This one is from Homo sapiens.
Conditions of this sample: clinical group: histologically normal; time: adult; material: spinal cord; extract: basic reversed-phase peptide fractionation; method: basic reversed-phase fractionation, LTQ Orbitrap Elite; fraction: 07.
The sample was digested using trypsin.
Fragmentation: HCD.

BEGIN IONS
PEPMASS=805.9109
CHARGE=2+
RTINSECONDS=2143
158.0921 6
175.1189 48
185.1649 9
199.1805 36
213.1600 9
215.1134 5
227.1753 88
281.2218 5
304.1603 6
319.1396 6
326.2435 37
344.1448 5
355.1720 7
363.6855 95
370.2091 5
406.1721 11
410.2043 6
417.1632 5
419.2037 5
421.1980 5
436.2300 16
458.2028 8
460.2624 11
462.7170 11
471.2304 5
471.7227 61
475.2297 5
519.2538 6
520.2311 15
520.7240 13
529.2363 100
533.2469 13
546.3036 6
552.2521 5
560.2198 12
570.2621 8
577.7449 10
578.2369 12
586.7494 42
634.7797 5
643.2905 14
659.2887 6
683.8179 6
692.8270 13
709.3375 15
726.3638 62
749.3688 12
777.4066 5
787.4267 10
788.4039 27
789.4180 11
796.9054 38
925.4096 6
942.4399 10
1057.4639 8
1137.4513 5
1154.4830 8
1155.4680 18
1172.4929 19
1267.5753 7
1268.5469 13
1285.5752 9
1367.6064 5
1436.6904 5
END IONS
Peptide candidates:
1) ILVLDDTN(deam)HERER - very strong
Mods: deamidation on N8 | Chemical formula: C67H111N21O25 | Calculated monoisotopic mass: 1609.8060 Da | Mass error: +0.8 ppm | Bond coverage: 11 of 12 | Species: Homo sapiens | Neutral mass: 1609.807 Da
Assigned peaks:
529.2363: y8^2
227.1753: b2
726.3638: y5
471.7227: y7^2
175.1189: y1
586.7494: y9^2
796.9054: precursor-18^2
326.2435: b3
199.1805: a2
1172.4929: y9
1155.4680: y9-17
520.2311: y8-18^2
709.3375: y5-17
643.2905: y10^2
1268.5469: y10-17
692.8270: y11^2
520.7240: y8-17^2
578.2369: y9-17^2
749.3688: y12^2
462.7170: y7-18^2
460.2624: y3
942.4399: y7
577.7449: y9-18^2
185.1649: int(LV-28)
1285.5752: y10
213.1600: int(LV)
1154.4830: y9-18
1057.4639: y8
1267.5753: y10-18
304.1603: y2
158.0921: y1-17
683.8179: y11-18^2
925.4096: y7-17
552.2521: int(HERE)
1436.6904: b12
1367.6064: y11-17
344.1448: int(LDD)
634.7797: y10-17^2
421.1980: y6^2